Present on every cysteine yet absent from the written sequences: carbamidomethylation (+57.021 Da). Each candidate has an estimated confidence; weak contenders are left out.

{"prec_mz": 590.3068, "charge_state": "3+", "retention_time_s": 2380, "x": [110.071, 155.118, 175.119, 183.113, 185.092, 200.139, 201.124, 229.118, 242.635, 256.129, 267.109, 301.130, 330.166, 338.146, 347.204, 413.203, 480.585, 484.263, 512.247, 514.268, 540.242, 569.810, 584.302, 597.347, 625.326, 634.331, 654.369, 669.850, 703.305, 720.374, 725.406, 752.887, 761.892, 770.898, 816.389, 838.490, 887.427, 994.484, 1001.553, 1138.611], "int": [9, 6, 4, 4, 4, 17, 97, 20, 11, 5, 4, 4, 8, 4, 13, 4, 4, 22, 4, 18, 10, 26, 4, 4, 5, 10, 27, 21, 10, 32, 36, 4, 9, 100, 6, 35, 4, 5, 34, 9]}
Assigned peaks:
770.898 → y14++
201.124 → a2
725.406 → y7
838.490 → y8
1001.553 → y9
720.374 → y13++
654.369 → y6
569.810 → y10++
484.263 → y4
669.850 → y12++
229.118 → b2
514.268 → y14+++
347.204 → y3
242.635 → y4++
634.331 → y11++
761.892 → y14-H2O++
1138.611 → y10
110.071 → imm. H
330.166 → b3
625.326 → y11-H2O++
338.146 → int(AEH)
175.119 → y1
480.585 → y13+++
267.109 → int(EH)
301.130 → int(HY)
597.347 → y5
413.203 → b4-H2O
584.302 → precursor-H2O+++
Candidate sequences:
* N(deam)ITTAEHYLAGIHATR - 0.95
Elemental formula: C77H121N23O25 | Calculated mass: 1767.8904 Da | Share of listed intensity explained: 88% | Cleavages seen: 13 of 15 | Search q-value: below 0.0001 | Measured neutral mass: 1767.899 Da | Order taken from the database: N1-I2, A14-T15

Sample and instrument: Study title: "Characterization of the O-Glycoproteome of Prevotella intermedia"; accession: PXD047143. The material is from Prevotella intermedia ATCC 25611 = DSM 20706. Sample details: strain: ATCC 25611. The digest was prepared with trypsin. The measurements were made on Orbitrap Fusion Lumos.